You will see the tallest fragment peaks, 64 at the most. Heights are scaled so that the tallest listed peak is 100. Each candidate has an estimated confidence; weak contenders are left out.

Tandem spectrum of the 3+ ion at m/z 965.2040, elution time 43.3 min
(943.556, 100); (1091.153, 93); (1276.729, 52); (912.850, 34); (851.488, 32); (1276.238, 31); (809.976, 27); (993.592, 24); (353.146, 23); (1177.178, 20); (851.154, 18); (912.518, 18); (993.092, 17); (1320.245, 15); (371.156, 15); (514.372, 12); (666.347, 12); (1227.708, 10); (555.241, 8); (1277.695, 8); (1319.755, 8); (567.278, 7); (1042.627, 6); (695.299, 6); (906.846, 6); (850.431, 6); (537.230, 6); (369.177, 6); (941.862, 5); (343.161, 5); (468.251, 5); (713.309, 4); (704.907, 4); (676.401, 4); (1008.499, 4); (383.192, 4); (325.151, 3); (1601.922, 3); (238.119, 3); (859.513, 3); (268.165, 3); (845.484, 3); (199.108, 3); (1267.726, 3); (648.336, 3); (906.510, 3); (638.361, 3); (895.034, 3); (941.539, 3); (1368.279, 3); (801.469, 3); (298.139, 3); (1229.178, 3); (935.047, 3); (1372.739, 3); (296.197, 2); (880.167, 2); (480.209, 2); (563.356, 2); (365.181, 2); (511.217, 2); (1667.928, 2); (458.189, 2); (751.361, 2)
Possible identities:
* ASPSPTD(+57.02)PVVPAVPIGPPPAGFRDILLR: 90%
PTMs: carbamidomethylation on D7; Elemental formula: C133H213N35O37; Calculated mass: 2892.5862 Da; Precursor error: +1.4 ppm; Bond coverage: 15 of 27; Protein: Pyruvate carboxylase, mitochondrial (PC, P11498); Protein positions: 520-547
Fragment annotation: [(514.372, "y(4)"), (676.401, "y(12)^2"), (704.907, "y(13)^2"), (809.976, "y(15)^2"), (859.513, "y(16)^2"), (895.034, "y(17)^2"), (943.556, "y(18)^2"), (993.092, "y(19)^2"), (1042.627, "y(20)^2"), (1091.153, "y(21)^2"), (1177.178, "y(22)^2"), (1227.708, "y(23)^2"), (1276.238, "y(24)^2"), (1319.755, "y(25)^2"), (880.167, "y(25)^3"), (1368.279, "y(26)^2"), (912.518, "y(26)^3"), (343.161, "b(4)"), (713.309, "b(7)"), (1008.499, "b(10)"), (1601.922, "y(15)-17"), (801.469, "y(15)-17^2"), (935.047, "y(18)-17^2"), (1267.726, "y(24)-17^2"), (238.119, "b(3)-18"), (325.151, "b(4)-18"), (695.299, "b(7)-18"), (199.108, "int(PT)"), (268.165, "int(VPA)"), (296.197, "int(PVV)"), (353.146, "int(PTD(+57.02)-18)"), (369.177, "int(D(+57.02)PV)"), (371.156, "int(PTD(+57.02))"), (383.192, "int(PSPT)"), (458.189, "int(SPTD(+57.02))"), (468.251, "int(D(+57.02)PVV)"), (555.241, "int(PSPTD(+57.02))"), (563.356, "int(PVVPAV)"), (567.278, "int(PTD(+57.02)PV)"), (666.347, "int(PTD(+57.02)PVV)"), (912.850, "y(26)^3+i"), (993.592, "y(19)^2+i"), (1276.729, "y(24)^2+i")]

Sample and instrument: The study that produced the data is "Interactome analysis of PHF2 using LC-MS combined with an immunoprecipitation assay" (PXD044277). Sampled organism(s): Homo sapiens. Experimental condition: strain: HepG2; material: cells; genotype: overexpression of Flag/SBP-tagged PHF2; extract: streptavidin affinity pull-down; treatment: bait: Flag/SBP-PHF2. The protease used was trypsin. Instrument: Q Exactive, HCD.